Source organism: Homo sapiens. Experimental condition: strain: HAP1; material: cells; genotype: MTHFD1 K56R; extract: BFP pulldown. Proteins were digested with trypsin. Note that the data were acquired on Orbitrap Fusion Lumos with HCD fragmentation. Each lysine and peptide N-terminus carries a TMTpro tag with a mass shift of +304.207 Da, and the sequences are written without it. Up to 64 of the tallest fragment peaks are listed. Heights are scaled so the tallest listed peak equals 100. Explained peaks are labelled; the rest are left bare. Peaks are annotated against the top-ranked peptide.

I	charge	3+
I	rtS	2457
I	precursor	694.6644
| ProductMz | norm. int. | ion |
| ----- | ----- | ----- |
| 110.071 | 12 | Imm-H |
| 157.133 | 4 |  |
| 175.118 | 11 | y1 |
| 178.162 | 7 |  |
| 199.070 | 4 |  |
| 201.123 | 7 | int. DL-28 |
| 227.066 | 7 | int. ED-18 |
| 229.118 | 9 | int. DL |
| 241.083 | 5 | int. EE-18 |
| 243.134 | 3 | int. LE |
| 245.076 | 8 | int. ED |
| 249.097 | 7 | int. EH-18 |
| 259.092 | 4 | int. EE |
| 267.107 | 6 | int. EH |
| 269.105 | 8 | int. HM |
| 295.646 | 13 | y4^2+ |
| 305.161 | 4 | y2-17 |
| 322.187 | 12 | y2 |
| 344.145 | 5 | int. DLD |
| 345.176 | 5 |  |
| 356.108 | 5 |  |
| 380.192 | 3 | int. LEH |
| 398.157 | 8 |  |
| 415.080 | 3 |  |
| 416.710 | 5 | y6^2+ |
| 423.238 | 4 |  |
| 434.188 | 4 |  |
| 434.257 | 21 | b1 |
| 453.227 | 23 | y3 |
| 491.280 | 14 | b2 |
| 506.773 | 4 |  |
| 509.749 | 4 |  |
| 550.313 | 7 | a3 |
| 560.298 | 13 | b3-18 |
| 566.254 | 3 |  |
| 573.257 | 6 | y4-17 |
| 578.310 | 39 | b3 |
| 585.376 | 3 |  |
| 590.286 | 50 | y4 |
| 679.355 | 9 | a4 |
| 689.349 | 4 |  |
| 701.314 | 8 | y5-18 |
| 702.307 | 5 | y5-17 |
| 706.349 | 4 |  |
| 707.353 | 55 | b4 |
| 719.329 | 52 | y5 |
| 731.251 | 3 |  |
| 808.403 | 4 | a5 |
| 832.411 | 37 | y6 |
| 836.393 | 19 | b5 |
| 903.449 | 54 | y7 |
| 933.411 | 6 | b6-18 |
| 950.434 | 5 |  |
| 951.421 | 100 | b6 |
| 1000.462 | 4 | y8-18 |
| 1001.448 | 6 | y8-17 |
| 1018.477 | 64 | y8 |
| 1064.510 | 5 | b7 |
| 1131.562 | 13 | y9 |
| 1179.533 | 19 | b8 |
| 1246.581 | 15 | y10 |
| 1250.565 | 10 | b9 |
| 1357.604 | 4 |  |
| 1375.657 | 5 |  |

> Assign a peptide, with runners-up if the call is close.
EGSEEDLDALEHMFR, high, 99%

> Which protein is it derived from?
Caspase-14 (CASP14, P31944), residues 30 to 44.

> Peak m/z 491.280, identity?
m/z 491.280 represents b2, namely the first 2 residues (EG), charge 1+.

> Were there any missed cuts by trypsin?
Zero.